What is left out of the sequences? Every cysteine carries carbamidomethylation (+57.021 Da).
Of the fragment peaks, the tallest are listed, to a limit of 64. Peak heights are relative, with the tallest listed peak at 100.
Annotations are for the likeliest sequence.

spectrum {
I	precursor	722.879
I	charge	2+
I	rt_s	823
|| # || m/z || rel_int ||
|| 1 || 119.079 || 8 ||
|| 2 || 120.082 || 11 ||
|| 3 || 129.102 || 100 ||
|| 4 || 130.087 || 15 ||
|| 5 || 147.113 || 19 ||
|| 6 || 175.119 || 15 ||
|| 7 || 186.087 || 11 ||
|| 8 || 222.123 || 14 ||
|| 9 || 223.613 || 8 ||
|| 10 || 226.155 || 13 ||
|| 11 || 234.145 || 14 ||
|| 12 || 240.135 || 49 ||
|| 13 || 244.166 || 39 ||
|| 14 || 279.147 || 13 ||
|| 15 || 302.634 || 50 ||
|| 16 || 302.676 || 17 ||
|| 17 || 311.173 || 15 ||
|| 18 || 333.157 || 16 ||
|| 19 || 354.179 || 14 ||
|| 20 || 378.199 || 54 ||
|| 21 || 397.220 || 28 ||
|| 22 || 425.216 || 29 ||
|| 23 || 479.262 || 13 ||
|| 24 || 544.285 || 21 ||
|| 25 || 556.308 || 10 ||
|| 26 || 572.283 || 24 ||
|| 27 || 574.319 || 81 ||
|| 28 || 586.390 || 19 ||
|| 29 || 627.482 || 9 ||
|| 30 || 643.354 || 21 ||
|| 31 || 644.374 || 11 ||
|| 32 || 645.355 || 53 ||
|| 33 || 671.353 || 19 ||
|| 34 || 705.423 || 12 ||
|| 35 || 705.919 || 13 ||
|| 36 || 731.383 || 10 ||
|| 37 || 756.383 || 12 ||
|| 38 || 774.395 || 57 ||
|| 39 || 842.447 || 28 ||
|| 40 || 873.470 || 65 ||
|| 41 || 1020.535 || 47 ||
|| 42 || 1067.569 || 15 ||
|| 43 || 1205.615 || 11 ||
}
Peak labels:
147.113	y1+
234.145	y2+
378.199	y4+
574.319	y6+
645.355	y7+
774.395	y8+
873.470	y9+
1020.535	y10+
1205.615	y13+
240.135	b2+
354.179	b4+
425.216	b5+
572.283	b6+
671.353	b7+
129.102	y1-H2O+
130.087	y1-NH3+
556.308	y6-H2O+
756.383	y8-H2O+
222.123	b2-H2O+
279.147	b3-H2O+
397.220	a5+
544.285	a6+
643.354	a7+
186.087	internal-GGA
333.157	internal-GGAF
120.082	imm. F
Peptide call: (pyro)-QKGGAFVEAPVSGSK, very high
Modified residues: cyclisation to pyroglutamate on the N-terminus
Calculated monoisotopic mass: 1443.7358 Da
Share of listed intensity explained: 73%
Backbone bonds with an ion: 10 of 14
From protein: 6-phosphogluconate dehydrogenase NADP-binding domain-containing protein (LOC100821332, I1IAM3)
Species: Brachypodium distachyon
Measured neutral mass: 1443.743 Da
Residues the ladder does not order: Q1-K2, P10-V11, S12-G13

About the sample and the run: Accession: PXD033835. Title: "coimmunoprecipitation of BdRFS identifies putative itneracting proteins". The sample was taken from Brachypodium distachyon. Sample details: material: leaf; health: healthy; extract: co-immunoprecipitation eluate, in-gel trypsin digest. The digesting enzyme was trypsin. Instrument used: Q Exactive HF. Fragmentation used: HCD.